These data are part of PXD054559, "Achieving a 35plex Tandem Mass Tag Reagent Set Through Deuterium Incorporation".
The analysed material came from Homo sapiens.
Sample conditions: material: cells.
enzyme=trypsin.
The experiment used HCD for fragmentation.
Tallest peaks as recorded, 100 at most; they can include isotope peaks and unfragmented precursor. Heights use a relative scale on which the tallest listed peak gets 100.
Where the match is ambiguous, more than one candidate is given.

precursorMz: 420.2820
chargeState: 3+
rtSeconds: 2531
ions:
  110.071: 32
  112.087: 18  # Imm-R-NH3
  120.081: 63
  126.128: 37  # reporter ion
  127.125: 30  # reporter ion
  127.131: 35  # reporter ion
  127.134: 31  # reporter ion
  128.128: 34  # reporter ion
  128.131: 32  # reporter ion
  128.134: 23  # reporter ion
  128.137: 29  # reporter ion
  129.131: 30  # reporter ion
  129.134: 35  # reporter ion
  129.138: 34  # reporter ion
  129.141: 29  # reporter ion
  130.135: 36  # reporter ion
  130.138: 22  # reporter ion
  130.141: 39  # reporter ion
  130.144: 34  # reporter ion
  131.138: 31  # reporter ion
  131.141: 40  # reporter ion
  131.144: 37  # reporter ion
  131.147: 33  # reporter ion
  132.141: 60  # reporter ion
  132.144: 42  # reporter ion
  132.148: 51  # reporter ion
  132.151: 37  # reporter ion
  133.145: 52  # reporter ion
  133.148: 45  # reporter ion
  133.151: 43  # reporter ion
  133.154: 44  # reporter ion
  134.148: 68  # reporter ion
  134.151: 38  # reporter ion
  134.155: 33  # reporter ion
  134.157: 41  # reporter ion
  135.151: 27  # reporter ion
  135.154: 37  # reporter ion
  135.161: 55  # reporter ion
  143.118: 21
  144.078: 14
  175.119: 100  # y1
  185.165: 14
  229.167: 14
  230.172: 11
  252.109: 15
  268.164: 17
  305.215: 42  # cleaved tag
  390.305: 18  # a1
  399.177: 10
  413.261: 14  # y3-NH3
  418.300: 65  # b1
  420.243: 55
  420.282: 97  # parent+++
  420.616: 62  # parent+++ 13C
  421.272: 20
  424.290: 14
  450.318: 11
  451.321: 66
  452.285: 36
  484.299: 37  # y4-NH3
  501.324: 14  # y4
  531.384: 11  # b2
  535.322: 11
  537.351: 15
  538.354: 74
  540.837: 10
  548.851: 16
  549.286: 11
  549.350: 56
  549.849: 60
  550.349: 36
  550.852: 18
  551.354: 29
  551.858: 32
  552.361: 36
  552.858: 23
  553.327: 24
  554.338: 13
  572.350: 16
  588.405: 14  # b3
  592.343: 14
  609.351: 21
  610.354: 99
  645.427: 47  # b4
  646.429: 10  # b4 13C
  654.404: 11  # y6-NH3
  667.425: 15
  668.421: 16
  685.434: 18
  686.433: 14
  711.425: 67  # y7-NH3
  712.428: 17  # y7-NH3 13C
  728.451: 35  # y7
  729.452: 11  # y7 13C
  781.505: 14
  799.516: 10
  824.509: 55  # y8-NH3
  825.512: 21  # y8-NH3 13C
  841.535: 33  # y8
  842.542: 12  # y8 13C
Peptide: (+304.21)-LLGGLAVRR (very strong)
Modifications: a TMTpro tag on the N-terminus; Monoisotopic mass: 1257.8206 Da; Precursor mass error: +2.8 ppm; Cleavages seen: 6 of 8; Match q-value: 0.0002; Organism: Homo sapiens; Precursor neutral mass: 1257.824 Da